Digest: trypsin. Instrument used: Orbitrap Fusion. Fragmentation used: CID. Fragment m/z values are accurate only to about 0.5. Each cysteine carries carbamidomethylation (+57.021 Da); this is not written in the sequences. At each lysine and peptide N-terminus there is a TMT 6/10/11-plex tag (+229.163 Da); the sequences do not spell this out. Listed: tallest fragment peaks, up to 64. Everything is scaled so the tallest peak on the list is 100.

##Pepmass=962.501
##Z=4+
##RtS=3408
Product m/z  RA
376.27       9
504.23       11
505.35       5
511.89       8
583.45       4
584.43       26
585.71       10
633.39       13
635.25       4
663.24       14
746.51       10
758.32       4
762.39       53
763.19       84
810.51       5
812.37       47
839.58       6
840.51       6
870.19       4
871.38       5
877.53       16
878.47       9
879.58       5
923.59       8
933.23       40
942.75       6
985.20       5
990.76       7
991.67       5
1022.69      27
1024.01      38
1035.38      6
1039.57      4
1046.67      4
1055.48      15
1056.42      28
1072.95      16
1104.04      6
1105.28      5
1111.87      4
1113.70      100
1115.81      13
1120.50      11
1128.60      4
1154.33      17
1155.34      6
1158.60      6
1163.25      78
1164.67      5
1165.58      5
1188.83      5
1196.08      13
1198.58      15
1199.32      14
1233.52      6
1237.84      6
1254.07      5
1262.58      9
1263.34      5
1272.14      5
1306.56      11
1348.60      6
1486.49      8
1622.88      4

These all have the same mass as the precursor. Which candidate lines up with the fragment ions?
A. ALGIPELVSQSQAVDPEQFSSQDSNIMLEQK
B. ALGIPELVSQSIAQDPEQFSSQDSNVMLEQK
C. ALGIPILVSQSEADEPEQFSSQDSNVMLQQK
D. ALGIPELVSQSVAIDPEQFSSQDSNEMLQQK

Candidate A: ALGIPELVSQSQAVDPEQFSSQDSNIMLEQK. Count of matched b and y ions: 17 for A, 12 for B, 4 for C and 10 for D.

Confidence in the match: 0.99
Peak identities:
* 376.27 = y1
* 504.23 = y2
* 511.89 = b8(2+)
* 584.43 = b4
* 633.39 = y3
* 746.51 = y4
* 762.39 = b13(2+)
* 810.51 = b6
* 877.53 = y5
* 878.47 = y5 13C
* 923.59 = b7
* 1022.69 = b8
* 1055.48 = y16(2+)
* 1104.04 = y17-H2O(2+)
* 1120.50 = b19(2+)
* 1237.84 = b10
* 1622.88 = b14